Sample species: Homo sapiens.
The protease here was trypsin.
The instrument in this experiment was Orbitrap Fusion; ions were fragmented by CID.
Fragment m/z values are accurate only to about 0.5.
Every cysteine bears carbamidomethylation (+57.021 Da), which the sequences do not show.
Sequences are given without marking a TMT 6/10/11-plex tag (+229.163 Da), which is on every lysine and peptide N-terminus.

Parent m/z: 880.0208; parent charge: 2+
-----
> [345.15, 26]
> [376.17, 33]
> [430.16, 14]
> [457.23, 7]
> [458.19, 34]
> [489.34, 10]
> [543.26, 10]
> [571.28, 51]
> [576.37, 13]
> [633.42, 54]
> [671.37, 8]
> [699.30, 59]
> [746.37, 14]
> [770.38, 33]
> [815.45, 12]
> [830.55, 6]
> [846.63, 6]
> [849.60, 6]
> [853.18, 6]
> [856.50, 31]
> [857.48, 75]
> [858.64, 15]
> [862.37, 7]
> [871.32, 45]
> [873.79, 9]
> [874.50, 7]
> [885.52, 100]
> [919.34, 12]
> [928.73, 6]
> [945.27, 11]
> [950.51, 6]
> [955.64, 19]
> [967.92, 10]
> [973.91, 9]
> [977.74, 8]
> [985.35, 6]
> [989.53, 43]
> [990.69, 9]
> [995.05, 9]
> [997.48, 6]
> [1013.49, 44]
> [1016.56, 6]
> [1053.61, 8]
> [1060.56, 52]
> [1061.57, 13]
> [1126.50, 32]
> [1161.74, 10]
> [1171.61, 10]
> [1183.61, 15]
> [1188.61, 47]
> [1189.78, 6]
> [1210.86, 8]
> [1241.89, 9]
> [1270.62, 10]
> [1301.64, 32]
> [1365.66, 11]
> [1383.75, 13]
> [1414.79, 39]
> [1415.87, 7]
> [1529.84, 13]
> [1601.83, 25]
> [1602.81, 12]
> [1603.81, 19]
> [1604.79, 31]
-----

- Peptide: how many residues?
  Number of residues: 12.

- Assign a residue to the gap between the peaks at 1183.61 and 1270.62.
  A gap of 87.01 fits serine (S), residue mass 87.03.

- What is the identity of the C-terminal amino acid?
  K (lysine).

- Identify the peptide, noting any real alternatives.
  {"DLLQADQLGSLK": "99%"}

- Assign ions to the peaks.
  345.15 is b1; 376.17 is y1; 430.16 is a2; 458.19 is b2; 489.34 is y2; 543.26 is a3; 571.28 is b3; 576.37 is y3; 633.42 is y4; 671.37 is a4; 699.30 is b4; 746.37 is y5; 770.38 is b5; 857.48 is y6-17 or a6; 871.32 is precursor-18(2+); 874.50 is y6; 885.52 is b6; 989.53 is y7; 990.69 is y7 iso1; 1013.49 is b7; 1060.56 is y8; 1061.57 is y8 iso1; 1126.50 is b8; 1171.61 is y9-17; 1183.61 is b9; 1188.61 is y9; 1189.78 is y9 iso1; 1270.62 is b10; 1301.64 is y10; 1365.66 is b11-18; 1383.75 is b11; 1414.79 is y11; 1415.87 is y11 iso1

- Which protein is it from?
  Nuclear pore complex protein Nup133 (NUP133, Q8WUM0), residues 1124 to 1135.